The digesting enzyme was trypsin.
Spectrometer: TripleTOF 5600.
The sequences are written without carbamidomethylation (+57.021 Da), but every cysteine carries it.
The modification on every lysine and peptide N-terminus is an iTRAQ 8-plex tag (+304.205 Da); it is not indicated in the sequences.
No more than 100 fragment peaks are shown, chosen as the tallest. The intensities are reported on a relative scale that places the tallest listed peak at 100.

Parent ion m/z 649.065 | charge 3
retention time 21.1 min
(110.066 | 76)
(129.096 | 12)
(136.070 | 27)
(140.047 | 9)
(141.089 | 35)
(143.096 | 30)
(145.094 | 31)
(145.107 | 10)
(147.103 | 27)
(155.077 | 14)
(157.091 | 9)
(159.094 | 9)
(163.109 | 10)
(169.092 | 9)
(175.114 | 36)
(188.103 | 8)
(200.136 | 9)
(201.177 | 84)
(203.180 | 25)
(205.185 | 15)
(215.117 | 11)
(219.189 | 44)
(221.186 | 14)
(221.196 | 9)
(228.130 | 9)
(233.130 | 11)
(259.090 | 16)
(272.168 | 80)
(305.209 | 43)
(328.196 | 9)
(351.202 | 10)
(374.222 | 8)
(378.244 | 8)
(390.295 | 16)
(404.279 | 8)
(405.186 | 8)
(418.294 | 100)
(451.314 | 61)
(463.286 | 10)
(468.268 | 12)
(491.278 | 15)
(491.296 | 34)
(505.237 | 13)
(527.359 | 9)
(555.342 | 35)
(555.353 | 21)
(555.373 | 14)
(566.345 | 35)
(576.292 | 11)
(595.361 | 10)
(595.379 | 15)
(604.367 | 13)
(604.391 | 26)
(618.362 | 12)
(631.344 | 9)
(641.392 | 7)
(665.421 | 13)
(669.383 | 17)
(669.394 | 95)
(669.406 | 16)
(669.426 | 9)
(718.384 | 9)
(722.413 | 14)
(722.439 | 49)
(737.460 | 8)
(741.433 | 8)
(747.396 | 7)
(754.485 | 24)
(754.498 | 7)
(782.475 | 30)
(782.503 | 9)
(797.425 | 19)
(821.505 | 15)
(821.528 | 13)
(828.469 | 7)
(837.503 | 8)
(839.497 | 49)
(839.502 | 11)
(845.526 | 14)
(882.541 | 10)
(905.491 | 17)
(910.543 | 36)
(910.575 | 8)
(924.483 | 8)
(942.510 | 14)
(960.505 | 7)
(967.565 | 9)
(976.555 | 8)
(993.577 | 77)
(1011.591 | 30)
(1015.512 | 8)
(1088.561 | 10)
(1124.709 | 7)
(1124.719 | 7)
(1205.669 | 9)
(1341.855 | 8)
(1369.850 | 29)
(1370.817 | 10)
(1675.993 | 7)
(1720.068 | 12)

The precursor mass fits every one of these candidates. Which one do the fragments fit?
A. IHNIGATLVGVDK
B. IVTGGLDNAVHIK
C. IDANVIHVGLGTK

The peptide is IHNIGATLVGVDK (A). Ion matches (b and y): 12 for A, 3 for B and 3 for C.

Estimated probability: 99%
Assigned peaks: a1 (390.30), b1 (418.29), y1 (451.31), a2 (527.36), b2 (555.35), y2 (566.35), a3 (641.39), y3 (665.42), b3 (669.39), y4 (722.44), a4 (754.49), b4 (782.48), y5 (821.51), b5 (839.50), a6 (882.54), b6 (910.54), b7-H2O (993.58), b7 (1011.59)
Likely interfering peptide: WIHSNVSAEVASSVR (3+), giving b3 (741.43), y7 (747.40), b4 (828.47), b5 (942.51)